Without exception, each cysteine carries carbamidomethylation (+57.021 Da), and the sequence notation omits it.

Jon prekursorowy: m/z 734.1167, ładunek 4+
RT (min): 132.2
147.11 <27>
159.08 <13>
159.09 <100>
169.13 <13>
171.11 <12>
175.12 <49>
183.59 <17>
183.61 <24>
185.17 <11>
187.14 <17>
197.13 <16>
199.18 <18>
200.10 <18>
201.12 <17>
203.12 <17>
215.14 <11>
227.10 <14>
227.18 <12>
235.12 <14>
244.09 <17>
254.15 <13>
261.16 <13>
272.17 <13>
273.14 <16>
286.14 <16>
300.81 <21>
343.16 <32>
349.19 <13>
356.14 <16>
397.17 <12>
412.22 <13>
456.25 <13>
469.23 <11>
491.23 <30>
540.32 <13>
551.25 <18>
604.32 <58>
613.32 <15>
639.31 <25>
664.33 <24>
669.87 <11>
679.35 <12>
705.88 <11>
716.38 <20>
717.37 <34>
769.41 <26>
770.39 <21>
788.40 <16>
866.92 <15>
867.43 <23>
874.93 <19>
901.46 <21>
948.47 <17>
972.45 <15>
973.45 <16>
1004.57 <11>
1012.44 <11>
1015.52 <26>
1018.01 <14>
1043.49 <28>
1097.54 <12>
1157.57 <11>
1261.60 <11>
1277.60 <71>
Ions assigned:
  147.11 y1 +K
  349.19 y2 +W(ox)
  972.45 y8
  1043.49 y9 +A
  1277.60 y11 +PH
  639.31 y11++
  866.92 y16++
  491.23 b4
  604.32 b5 +I
  788.40 b7 +PS
  540.32 b5-CH4SO
  770.39 b7-H2O
  244.09 internal-GGE
  286.14 internal-GEV
  343.16 internal-GGEV
  412.22 internal-PSIN
  159.09 Imm-W
  973.45 y8 isotope
Leading candidate: M(ox)PFVIPSINWGGEVIPHAAAQEHSW(ox)K, very weak

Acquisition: Organism: Rattus norvegicus. Sample details: strain: Sprague-Dawley; material: liver; treatment: disulfiram; dose: 100 mg/kg body weight; medium: standard diet; time: 12 weeks. Peptides were produced with trypsin as the protease. The spectra come from Q Exactive, and fragmentation was by HCD.